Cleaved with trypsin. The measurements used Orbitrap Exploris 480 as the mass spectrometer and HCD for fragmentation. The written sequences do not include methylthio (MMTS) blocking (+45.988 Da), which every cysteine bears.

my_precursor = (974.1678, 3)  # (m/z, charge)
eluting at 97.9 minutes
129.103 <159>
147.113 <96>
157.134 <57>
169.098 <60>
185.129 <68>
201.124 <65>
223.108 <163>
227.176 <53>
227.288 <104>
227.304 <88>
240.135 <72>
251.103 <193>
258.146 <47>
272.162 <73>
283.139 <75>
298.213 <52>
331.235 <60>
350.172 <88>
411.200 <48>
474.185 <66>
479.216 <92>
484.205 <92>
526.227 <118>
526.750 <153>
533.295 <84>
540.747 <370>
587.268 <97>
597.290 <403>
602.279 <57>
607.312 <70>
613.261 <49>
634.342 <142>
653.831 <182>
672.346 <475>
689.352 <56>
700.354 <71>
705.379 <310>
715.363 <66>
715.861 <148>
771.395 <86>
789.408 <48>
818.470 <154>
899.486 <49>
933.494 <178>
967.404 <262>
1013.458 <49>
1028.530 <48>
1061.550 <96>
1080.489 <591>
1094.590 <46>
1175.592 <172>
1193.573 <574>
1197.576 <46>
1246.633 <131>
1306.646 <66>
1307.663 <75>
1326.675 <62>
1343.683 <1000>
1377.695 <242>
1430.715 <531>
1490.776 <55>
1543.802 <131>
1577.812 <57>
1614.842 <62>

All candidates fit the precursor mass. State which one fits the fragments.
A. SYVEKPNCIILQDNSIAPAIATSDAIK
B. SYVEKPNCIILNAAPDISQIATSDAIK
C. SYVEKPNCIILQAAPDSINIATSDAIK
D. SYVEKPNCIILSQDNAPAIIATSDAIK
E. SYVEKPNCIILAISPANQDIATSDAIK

E, which is SYVEKPNCIILAISPANQDIATSDAIK. b and y ion matches: 19 for A, 19 for B, 19 for C, 19 for D and 33 for E.

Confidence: confident
Identified fragments:
147.113,y1
331.235,y3
533.295,y5
634.342,y6
705.379,y7
818.470,y8
933.494,y9
1061.550,y10
1175.592,y11
1246.633,y12
1343.683,y13
672.346,y13^2
1430.715,y14
715.861,y14^2
1543.802,y15
1614.842,y16
251.103,b2
350.172,b3
479.216,b4
607.312,b5
967.404,b8
484.205,b8^2
1080.489,b9
540.747,b9^2
1193.573,b10
597.290,b10^2
1306.646,b11
653.831,b11^2
1377.695,b12
689.352,b12^2
1490.776,b13
1577.812,b14
789.408,b14^2
129.103,y1-H2O
258.146,y5-H2O^2
223.108,a2
157.134,internal-LA-CO
169.098,internal-PA
185.129,internal-LA
201.124,internal-IS
227.176,internal-II
272.162,internal-AIS
283.139,internal-PAN
298.213,internal-ILA
411.200,internal-PANQ
474.185,internal-PNCI
526.227,internal-PANQD
587.268,internal-PNCII
700.354,internal-PNCIIL